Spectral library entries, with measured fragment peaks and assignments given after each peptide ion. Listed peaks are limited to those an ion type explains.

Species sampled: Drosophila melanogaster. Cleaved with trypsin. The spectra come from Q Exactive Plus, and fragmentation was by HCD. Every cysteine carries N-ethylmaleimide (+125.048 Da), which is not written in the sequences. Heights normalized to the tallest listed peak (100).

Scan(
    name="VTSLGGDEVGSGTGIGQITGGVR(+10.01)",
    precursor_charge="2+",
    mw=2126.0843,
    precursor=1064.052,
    msms={173.131: (3, "a2"), 185.130: (11, "y1"), 201.126: (5, "b2"), 270.148: (13, "b3-H2O"), 288.156: (4, "b3"), 341.217: (5, "y3"), 383.230: (7, "b4-H2O"), 398.239: (20, "y4"), 499.287: (31, "y5"), 612.302: (4, "b7-H2O"), 612.371: (11, "y6"), 630.310: (9, "b7"), 731.356: (3, "a8"), 740.432: (5, "y7"), 741.341: (9, "b8-H2O"), 759.354: (12, "b8"), 797.451: (46, "y8"), 830.423: (3, "a9"), 840.410: (9, "b9-H2O"), 858.420: (12, "b9"), 863.934: (4, "y19^2+"), 910.535: (8, "y9"), 911.463: (3, "y20-H2O^2+"), 915.439: (3, "b10"), 920.477: (6, "y20^2+"), 954.986: (3, "y21-H2O^2+"), 955.488: (4, "y21-H2O^2+ iso1"), 963.992: (11, "y21^2+"), 967.557: (25, "y10"), 984.458: (3, "b11-H2O"), 1002.473: (3, "b11"), 1014.523: (4, "y22^2+"), 1055.049: (10, "precursor-H2O^2+"), 1068.606: (11, "y11"), 1125.627: (26, "y12"), 1142.530: (3, "b13-H2O"), 1212.659: (20, "y13"), 1251.667: (5, "y14-H2O"), 1269.680: (100, "y14"), 1312.636: (4, "b15-H2O"), 1330.647: (4, "b15"), 1368.749: (26, "y15"), 1497.794: (14, "y16"), 1612.814: (8, "y17"), 1669.843: (11, "y18"), 1726.862: (23, "y19")}
)
Match probability: 99%

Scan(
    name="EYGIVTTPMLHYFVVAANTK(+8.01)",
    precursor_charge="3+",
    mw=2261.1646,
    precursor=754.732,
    msms={171.113: (8, "int GI"), 185.165: (8, "int IV-CO"), 201.124: (17, "int VT"), 213.160: (9, "int IV"), 256.175: (8, "y2"), 265.119: (57, "a2"), 270.181: (7, "int GIV"), 275.103: (38, "b2-H2O"), 293.114: (15, "b2"), 332.125: (11, "b3-H2O"), 350.135: (33, "b3"), 370.218: (8, "y3"), 435.225: (17, "a4"), 441.256: (7, "y4"), 445.209: (28, "b4-H2O"), 463.220: (12, "b4"), 512.293: (12, "y5"), 579.314: (8, "y10^2+"), 611.358: (12, "y6"), 749.903: (100, "y13^2+"), 791.428: (10, "y14-H2O^2+"), 800.428: (35, "y14^2+"), 850.950: (50, "y15^2+"), 857.503: (14, "y8"), 891.482: (10, "y16-H2O^2+"), 900.485: (92, "y16^2+"), 957.033: (7, "y17^2+"), 985.539: (23, "y18^2+"), 1020.564: (25, "y9"), 1157.620: (33, "y10"), 1270.707: (8, "y11"), 1498.797: (22, "y13")}
)
Match probability: 99%

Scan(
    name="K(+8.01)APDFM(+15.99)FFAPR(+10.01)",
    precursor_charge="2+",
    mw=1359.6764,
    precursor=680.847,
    msms={120.081: (16, "imm. F"), 185.128: (11, "y1"), 190.143: (4, "b2-H2O"), 208.154: (16, "b2"), 282.180: (12, "y2"), 353.218: (11, "y3"), 420.234: (4, "b4"), 500.286: (6, "y4"), 545.274: (14, "y9-CH4SO^2+"), 577.273: (100, "y9^2+"), 612.791: (14, "y10^2+"), 647.355: (10, "y5"), 648.848: (30, "precursor-CH4SO^2+"), 671.835: (4, "precursor-H2O^2+"), 730.392: (4, "y6-CH4SO"), 794.394: (6, "y6"), 877.461: (6, "y7-CH4SO"), 941.459: (11, "y7"), 1056.484: (6, "y8"), 1089.541: (23, "y9-CH4SO"), 1153.538: (37, "y9"), 1160.571: (5, "y10-CH4SO"), 1224.575: (10, "y10")}
)
Match probability: 99%

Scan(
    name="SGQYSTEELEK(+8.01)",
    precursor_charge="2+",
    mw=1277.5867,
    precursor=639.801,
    msms={101.072: (100, "imm. Q"), 117.066: (11, "a2"), 136.076: (14, "imm. Y"), 137.117: (11, "y1-H2O"), 145.061: (42, "b2"), 155.127: (17, "y1"), 186.088: (18, "int GQ"), 245.125: (9, "a3"), 266.159: (8, "y2-H2O"), 273.120: (70, "b3"), 284.170: (11, "y2"), 397.254: (10, "y3"), 408.188: (8, "a4"), 436.183: (14, "b4"), 523.216: (3, "b5"), 526.297: (13, "y4"), 558.769: (32, "y9-H2O^2+"), 567.775: (3, "y9^2+"), 630.792: (5, "precursor-H2O^2+"), 655.339: (14, "y5"), 756.387: (30, "y6"), 825.408: (5, "y7-H2O"), 843.419: (85, "y7"), 988.470: (5, "y8-H2O"), 1006.483: (90, "y8"), 1117.514: (6, "y9-NH3")}
)
Match probability: 99%